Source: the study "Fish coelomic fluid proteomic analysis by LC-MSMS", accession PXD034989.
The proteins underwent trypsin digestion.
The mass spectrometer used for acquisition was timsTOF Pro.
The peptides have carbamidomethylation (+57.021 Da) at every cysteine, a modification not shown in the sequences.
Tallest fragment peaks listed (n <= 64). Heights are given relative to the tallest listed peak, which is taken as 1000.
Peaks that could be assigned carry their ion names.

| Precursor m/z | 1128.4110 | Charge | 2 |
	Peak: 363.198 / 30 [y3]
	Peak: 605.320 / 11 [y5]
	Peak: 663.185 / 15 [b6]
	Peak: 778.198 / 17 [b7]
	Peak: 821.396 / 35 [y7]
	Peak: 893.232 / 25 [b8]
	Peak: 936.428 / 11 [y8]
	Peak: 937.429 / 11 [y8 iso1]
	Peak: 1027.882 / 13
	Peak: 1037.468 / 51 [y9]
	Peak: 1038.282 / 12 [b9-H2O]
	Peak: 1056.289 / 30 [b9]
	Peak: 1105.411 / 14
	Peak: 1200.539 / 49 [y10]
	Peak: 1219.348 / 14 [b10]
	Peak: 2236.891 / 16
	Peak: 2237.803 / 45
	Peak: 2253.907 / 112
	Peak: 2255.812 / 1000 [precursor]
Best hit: SDDDDDDDYYTDSEEITSR - firm
Modified residues: none
Monoisotopic mass: 2254.8146 Da
Precursor error: -3.2 ppm
Cleavages seen: 9 of 18
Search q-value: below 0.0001
Source protein: Complement C3-H2 (Q9YIA8)
Protein positions: 738-756
Observed mass: 2254.807 Da
Order taken from the database: S1-D6, S13-E14, E15-I16, T17-R19